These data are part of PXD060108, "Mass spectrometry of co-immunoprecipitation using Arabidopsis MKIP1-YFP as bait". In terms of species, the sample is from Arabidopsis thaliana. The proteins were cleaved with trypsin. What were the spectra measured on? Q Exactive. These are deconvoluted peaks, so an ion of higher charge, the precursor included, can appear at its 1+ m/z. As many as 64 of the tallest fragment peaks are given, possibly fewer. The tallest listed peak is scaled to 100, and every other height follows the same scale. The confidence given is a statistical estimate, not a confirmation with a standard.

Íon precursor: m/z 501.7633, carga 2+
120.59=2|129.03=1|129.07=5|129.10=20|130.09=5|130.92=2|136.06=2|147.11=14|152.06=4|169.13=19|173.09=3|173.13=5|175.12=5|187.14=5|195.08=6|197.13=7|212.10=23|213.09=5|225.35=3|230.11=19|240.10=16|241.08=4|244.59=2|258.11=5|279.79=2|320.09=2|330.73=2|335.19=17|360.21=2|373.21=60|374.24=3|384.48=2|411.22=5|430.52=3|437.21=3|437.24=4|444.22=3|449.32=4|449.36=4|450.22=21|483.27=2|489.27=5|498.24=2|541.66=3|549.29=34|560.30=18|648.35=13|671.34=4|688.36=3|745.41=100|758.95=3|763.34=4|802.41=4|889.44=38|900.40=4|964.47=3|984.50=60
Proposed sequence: ISNQADNLK
Probability correct: 99%
Modified residues: none | Chemical formula: C41H71N13O16 | Theoretical neutral mass: 1001.5142 Da | Precursor mass error: -2.1 ppm | Share of listed intensity explained: 19% | Cleavages seen: 7 of 8 | Observed mass: 1001.512 Da | Stretches of unproven order: N7-L8
Labelled peaks: {"y1-18": 129.10, "y1-17": 130.09, "y1": 147.11, "a2": 173.13, "y3": 374.24, "y4": 489.27, "y5": 560.30, "y6-17": 671.34, "y6": 688.36, "y7": 802.41, "y8": 889.44}
Likely co-fragmented peptide: QEPVVDSTK, charge 2, m/z 501.76; its peaks: b2 258.11, y3 335.19, y4 450.22, y5 549.29, y6 648.35, y7 745.41